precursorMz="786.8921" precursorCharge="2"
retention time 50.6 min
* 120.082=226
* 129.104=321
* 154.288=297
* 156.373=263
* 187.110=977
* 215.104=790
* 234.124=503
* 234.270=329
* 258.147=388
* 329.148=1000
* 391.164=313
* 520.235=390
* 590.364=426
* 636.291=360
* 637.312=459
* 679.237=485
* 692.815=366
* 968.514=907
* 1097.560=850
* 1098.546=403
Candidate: DVNFESYQTTIQK (0.90)
Chemical formula: C69H105N17O25
Explained intensity: 57%
Backbone bonds with an ion: 4 of 12
Annotated peaks:
968.51 y8+
1097.56 y9+
215.10 b2+
329.15 b3+
129.10 y1-H2O+
258.15 y2-NH3+
187.11 a2+
391.16 internal-NFE
120.08 immonium F

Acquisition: The proteins had been digested by trypsin. Instrument: Orbitrap Fusion, HCD.